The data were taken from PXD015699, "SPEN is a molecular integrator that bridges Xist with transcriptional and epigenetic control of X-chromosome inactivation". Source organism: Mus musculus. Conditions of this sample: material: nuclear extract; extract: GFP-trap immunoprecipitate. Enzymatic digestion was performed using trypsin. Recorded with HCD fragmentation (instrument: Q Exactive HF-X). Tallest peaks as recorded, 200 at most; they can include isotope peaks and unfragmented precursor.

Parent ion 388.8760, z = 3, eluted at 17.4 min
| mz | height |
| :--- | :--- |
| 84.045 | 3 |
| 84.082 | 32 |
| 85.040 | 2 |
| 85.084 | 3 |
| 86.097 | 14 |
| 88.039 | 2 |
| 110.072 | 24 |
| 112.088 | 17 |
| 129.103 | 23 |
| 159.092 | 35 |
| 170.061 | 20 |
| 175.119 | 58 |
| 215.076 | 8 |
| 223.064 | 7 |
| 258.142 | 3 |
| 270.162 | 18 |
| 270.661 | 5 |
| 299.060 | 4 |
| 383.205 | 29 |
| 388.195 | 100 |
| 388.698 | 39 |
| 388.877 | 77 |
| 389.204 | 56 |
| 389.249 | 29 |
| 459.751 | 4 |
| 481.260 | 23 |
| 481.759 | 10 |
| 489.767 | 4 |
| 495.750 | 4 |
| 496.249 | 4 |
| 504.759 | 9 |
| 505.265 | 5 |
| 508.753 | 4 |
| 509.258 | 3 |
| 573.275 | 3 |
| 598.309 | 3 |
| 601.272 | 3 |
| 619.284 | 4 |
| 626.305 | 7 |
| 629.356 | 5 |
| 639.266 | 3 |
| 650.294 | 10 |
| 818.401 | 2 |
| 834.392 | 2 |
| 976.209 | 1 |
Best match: WGRPEAHRR
Probability: 98%
Elemental formula: C50H77N21O12 | Bonds covered: 5 of 8 | Precursor neutral mass: 1163.606 Da | Order not shown by the fragments: G2-R3, P4-E5, A6-H7
Matched peaks:
m/z 175.12: y1
m/z 270.16: y4++
m/z 383.21: y6++
m/z 489.77: y8++
m/z 626.31: b5
m/z 834.39: b7
m/z 495.75: b8++
m/z 481.26: y8-NH3++
m/z 598.31: a5
m/z 388.88: precursor+++
m/z 84.05: immonium E-H2O
m/z 110.07: immonium H
m/z 112.09: immonium R-NH3
m/z 159.09: immonium W
m/z 270.66: y4++ isotope
m/z 481.76: y8-NH3++ isotope
m/z 496.25: b8++ isotope